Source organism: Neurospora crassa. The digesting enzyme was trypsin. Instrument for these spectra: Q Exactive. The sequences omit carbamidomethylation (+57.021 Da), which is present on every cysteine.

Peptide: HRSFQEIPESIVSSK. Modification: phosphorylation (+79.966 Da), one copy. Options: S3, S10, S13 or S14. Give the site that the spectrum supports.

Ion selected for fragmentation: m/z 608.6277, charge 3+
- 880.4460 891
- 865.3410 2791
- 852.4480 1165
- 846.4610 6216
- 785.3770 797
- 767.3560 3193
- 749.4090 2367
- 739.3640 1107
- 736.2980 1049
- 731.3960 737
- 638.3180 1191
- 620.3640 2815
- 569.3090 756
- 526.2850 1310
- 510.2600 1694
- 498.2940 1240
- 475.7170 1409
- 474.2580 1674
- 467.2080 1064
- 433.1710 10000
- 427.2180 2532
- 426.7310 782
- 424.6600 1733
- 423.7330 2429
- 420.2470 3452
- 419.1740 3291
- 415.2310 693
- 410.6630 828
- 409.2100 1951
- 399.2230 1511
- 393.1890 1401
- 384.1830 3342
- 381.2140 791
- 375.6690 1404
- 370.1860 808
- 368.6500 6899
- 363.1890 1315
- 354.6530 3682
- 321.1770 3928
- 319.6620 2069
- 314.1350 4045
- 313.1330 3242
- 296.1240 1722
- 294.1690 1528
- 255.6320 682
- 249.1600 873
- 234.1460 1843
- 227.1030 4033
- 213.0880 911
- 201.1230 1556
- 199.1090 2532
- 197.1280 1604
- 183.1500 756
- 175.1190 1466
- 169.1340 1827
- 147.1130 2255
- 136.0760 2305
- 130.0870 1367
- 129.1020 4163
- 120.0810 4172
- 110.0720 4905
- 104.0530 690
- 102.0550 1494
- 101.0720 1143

The residue carrying it is S3: HRS[+79.9663]FQEIPESIVSSK. S3, not S10, is consistent with b5++ at 368.6500, b6++ at 433.1710 and y8 at 846.4610. Localization to S3 is in line with b5++ at 368.6500, b6++ at 433.1710 and y8 at 846.4610; localization to S13 is not. Modification at S3 explains b5++ at 368.6500, b6++ at 433.1710 and y8 at 846.4610; modification at S14 does not.

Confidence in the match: 99%
Explained peaks: 101.0720 is imm(Q), 102.0550 is imm(E), 110.0720 is imm(H), 120.0810 is imm(F), 129.1020 is y1-H2O, 130.0870 is y1-NH3, 147.1130 is y1, 199.1090 is internal PE-CO, 201.1230 is internal SI, 227.1030 is internal PE, 234.1460 is y2, 255.6320 is b4-H3PO4++, 294.1690 is b2, 296.1240 is internal PES-H2O, 314.1350 is internal PES, 319.6620 is b5-H3PO4++, 321.1770 is y3, 363.1890 is b3-H3PO4, 368.6500 is b5++, 384.1830 is b6-H3PO4++, 420.2470 is y4, 423.7330 is y8++, 424.6600 is b6-NH3++, 427.2180 is internal IPES, 433.1710 is b6++, 510.2600 is b4-H3PO4, 620.3640 is y6, 638.3180 is b5-H3PO4, 731.3960 is y7-H2O, 736.2980 is b5, 749.4090 is y7, 767.3560 is b6-H3PO4, 846.4610 is y8, 865.3410 is b6, 880.4460 is b7-H3PO4